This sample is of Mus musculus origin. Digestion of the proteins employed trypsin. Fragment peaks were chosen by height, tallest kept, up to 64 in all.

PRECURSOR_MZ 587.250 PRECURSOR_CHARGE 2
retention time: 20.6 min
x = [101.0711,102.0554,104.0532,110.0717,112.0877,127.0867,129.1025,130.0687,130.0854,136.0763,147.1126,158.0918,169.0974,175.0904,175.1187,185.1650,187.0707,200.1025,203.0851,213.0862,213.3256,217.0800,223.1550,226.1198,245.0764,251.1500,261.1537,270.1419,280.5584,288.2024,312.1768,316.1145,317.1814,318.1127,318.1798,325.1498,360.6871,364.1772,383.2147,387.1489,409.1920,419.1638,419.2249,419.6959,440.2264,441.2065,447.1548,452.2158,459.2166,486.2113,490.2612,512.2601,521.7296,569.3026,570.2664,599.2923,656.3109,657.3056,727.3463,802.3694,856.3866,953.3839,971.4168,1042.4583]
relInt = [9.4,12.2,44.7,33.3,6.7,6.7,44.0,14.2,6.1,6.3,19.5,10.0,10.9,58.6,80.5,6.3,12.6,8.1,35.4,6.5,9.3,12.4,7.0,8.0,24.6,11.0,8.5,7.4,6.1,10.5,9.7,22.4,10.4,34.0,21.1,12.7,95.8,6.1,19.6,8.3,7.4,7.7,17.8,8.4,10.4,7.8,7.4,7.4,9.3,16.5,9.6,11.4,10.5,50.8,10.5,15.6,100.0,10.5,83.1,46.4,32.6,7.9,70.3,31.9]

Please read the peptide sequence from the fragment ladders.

A precursor at m/z 587.250 with charge 2+ means a neutral mass of 1172.485 Da.

From the C-terminus, the y series, with water plus one proton (19.018) as its origin:
y1 175.1187: +156.1009 = R
y2 312.1768: +137.0581 = H
y3 383.2147: +71.0379 = A
y4 512.2601: +129.0454 = E
y5 599.2923: +87.0322 = S
y6 656.3109: +57.0186 = G
y7 727.3463: +71.0354 = A
y8 856.3866: +129.0403 = E
y9 971.4168: +115.0302 = D
y10 1042.4583: +71.0415 = A
From the final y ion to the whole peptide (MH+): 131.03 = M

From the N-terminus, the b series, with one proton (1.007) as its origin:
b2 203.0851: +202.0778 = a gap that fits A + M, or D + S, or T + T (order open)
b3 318.1127: +115.0276 = D
b4 447.1548: +129.0421 = E

The assignment is MADEAGSEAHR, and calculation gives its mass as 1172.488 Da.

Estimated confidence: 99%
Matched peaks:
175.1187 → y1 +R
312.1768 → y2 +H
383.2147 → y3 +A
512.2601 → y4 +E
599.2923 → y5 +S
656.3109 → y6 +G
727.3463 → y7 +A
364.1772 → y7²⁺
856.3866 → y8 +E
971.4168 → y9 +D
486.2113 → y9²⁺
1042.4583 → y10 +A
521.7296 → y10²⁺
203.0851 → b2 +MA
318.1127 → b3 +D
447.1548 → b4 +E
158.0918 → y1-NH3
419.6959 → y8-H2O²⁺
175.0904 → a2
187.0707 → internal AD
217.0800 → internal SE
245.0764 → internal DE
316.1145 → internal ADE
387.1489 → internal ADEA
102.0554 → immonium E
104.0532 → immonium M
110.0717 → immonium H
112.0877 → immonium R-NH3